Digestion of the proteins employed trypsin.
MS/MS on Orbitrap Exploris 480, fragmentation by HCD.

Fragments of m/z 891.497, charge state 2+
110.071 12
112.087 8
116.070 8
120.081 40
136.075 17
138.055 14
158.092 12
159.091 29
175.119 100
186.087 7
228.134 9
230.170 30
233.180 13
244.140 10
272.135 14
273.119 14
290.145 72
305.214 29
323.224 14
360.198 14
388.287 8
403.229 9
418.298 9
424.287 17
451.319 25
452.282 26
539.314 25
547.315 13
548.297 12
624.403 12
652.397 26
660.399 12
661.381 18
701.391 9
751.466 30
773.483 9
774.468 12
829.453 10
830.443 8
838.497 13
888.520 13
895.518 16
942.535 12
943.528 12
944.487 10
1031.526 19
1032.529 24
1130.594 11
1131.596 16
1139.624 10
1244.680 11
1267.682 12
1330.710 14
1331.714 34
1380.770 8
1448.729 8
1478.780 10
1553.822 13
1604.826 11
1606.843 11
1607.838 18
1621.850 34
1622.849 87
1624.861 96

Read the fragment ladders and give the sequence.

The precursor sits at m/z 891.497 with charge 2+, so the neutral mass is 1780.979 Da.

From the C-terminus, the y series, with water plus one proton (19.018) as its origin:
y1 175.119: +156.101 = R
y2 290.145: +115.026 = D
y3 403.229: +113.084 = L/I
y? 701.391: +298.162 = an open gap
y? 944.487: +243.096 = maybe D + Q, or E + N, or G + W; order not shown
y? 1031.526: +87.039 = S
y? 1130.594: +99.068 = V
y? 1330.710: +200.116 = maybe L/I + S, or T + V; order not shown
What is left from the last y ion to MH+: 451.28 = F with the terminal +304.21

b ladder, read from the N-terminal end, beginning with a proton (1.007):
b1 452.282: +451.275 = F with the terminal +304.21
b2 539.314: +87.032 = S
b3 652.397: +113.083 = L/I
b4 751.466: +99.069 = V
b5 838.497: +87.031 = S
b6 895.518: +57.021 = G

b 895.518 plus y 701.391 differs from the neutral mass plus two protons by 186.08 = W

From these steps alone: [TMTpro]-FSLVSGW<gap 298.162>LDR. L = Leu or Ile.

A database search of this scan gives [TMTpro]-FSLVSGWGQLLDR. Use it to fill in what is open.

- GQL: calculated 298.164, observed 298.162
The whole peptide comes to 1780.980 Da, against 1780.979 measured.

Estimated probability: 99%
Ion assignments:
  112.087 Imm-R-NH3
  120.081 Imm-F
  158.092 y1-NH3
  159.091 Imm-W
  175.119 y1
  186.087 internal GQ
  272.135 y2-H2O
  273.119 y2-NH3
  290.145 y2
  305.214 whole tag
  403.229 y3
  424.287 a1
  452.282 b1
  539.314 b2
  624.403 a3
  652.397 b3
  701.391 y6
  751.466 b4
  838.497 b5
  895.518 b6
  944.487 y8
  1031.526 y9
  1032.529 y9+i
  1130.594 y10
  1330.710 y12